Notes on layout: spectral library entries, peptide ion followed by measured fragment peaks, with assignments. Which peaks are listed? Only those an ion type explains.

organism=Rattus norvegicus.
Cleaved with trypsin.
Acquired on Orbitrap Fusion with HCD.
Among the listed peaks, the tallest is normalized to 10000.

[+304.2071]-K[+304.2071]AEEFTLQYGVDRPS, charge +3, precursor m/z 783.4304
120.081   2691 immonium F
136.076   2219 immonium Y
203.103   4308 y2
272.124   751 int(GVD)
305.215   9403 intact tag
342.177   2362 y3-NH3
359.204   10000 y3
369.262   2567 b1(2+)
404.781   818 b2(2+)
469.301   1143 b3(2+)
533.823   2899 b4(2+)
607.357   1780 b5(2+)
630.321   2541 y6
648.875   884 b6-H2O(2+)
657.881   3080 b6(2+)
705.412   1154 b7-H2O(2+)
714.423   887 b7(2+)
778.453   1486 b8(2+)
793.385   3195 y7
921.443   1612 y8
1034.531   1510 y9
1135.572   1229 y10
1282.643   1803 y11
1540.721   758 y13
Probability: 99%

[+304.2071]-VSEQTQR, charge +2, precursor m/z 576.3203
157.108   452 y1-H2O
158.092   2084 y1-NH3
175.119   10000 y1
286.151   2522 y2-NH3
303.178   2035 y2
305.215   1645 intact tag
327.130   462 int(SEQ-H2O)
340.162   449 int(QTQ-H2O)
345.140   1192 int(SEQ)
358.173   431 int(QTQ)
376.288   2415 a1
387.199   1359 y3-NH3
404.225   1321 y3
404.283   5473 b1
446.189   1090 int(SEQT)
473.304   862 b2-H2O
491.315   2242 b2
514.273   671 y4-H2O
515.258   1045 y4-NH3
532.284   5694 y4
567.314   545 prec-H2O(2+)
592.362   901 a3
602.348   599 b3-H2O
620.357   5091 b3
661.326   833 y5
720.420   768 a4
731.331   695 y6-NH3
748.358   3539 y6
748.416   3547 b4
831.452   762 b5-H2O
849.464   1463 b5
Probability: 99%

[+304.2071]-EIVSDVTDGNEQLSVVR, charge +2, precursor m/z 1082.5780
175.119   3855 y1
257.161   870 y2-NH3
274.187   740 y2
305.214   2318 intact tag
373.255   753 y3
406.262   2706 a1
434.257   9597 b1
460.287   619 y4
519.346   1163 a2
547.341   5178 b2
573.371   615 y5
646.409   3351 b3
701.430   2142 y6
733.441   1089 b4
848.467   4191 b5
947.535   1495 b6
1001.535   10000 y9
1048.583   1105 b7
1073.568   1837 prec-H2O(2+)
1116.561   842 y10
1163.609   1639 b8
1217.607   940 y11
1316.676   3680 y12
1431.705   1097 y13
1518.734   2708 y14
1617.803   1275 y15
1730.890   1101 y16
Probability: 99%

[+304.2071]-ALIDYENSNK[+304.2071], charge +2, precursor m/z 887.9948
136.076   530 immonium Y
305.214   4651 intact tag
342.202   254 int(LID)
348.257   2677 a1
376.252   10000 b1
451.320   4151 y1
461.341   1014 a2
489.335   7679 b2
548.336   335 y2-NH3
565.363   1825 y2
574.424   958 a3
602.419   3186 b3
652.395   2587 y3
717.447   7788 b4
749.412   341 y4-NH3
766.438   2277 y4
852.514   527 a5
878.456   342 y5-NH3
878.988   271 prec-H2O(2+)
879.483   1049 prec-NH3(2+)
880.510   1725 b5
895.480   1502 y5
981.558   262 a6
1009.554   2094 b6
1040.533   272 y6-H2O
1041.517   307 y6-NH3
1058.545   2308 y6
1095.597   215 a7
1123.596   1090 b7
1156.546   578 y7-NH3
1173.571   1554 y7
1210.628   624 b8
1286.654   828 y8
1324.671   580 b9
1399.741   731 y9
Probability: 99%

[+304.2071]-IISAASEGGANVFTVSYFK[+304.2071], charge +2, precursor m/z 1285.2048
120.081   864 immonium F
136.076   462 immonium Y
305.215   7412 intact tag
348.192   504 int(VFT)
390.304   5332 a1
418.299   10000 b1
451.320   8960 y1
503.388   803 a2
531.383   4411 b2
598.388   4331 y2
618.414   2970 b3
661.458   774 a4
671.439   697 b4-H2O
689.451   2259 b4
760.488   2389 b5
761.452   1879 y3
847.519   833 b6
848.483   4463 y4
947.551   1247 y5
976.564   1294 b7
1048.601   1262 y6
1090.603   615 b9
1161.639   754 b10
1195.664   716 y7
1275.681   1084 b11
1374.752   584 b12
1375.756   702 b12 isotope
1408.779   643 y9
1521.809   514 b13
Probability: 99%

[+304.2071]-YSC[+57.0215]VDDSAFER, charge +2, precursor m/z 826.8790
120.081   1031 immonium F
158.092   505 y1-NH3
159.077   242 int(SA)
175.119   4702 y1
215.103   255 int(VD)
248.070   408 int(SC[+57.0215])
249.123   552 int(FE-CO)
277.118   714 int(FE)
287.135   572 y2-NH3
304.161   396 y2
305.214   1638 intact tag
375.133   308 int(C[+57.0215]VD)
434.204   1154 y3-NH3
440.283   1016 a1
451.230   828 y3
462.166   342 int(SC[+57.0215]VD)
468.277   2040 b1
490.160   230 int(C[+57.0215]VDD)
522.266   416 y4
555.309   578 b2
591.287   502 y5-H2O
592.271   336 y5-NH3
609.299   10000 y5
707.297   391 y6-NH3
715.340   974 b3
724.325   4773 y6
786.414   340 a4
814.409   424 b4
817.877   318 prec-H2O(2+)
822.322   333 y7-NH3
839.353   515 y7
929.435   931 b5
938.422   361 y8
1044.461   803 b6
1098.449   423 y9
1113.487   218 b7-H2O
1131.493   524 b7
1185.481   1331 y10
1202.529   302 b8
Probability: 99%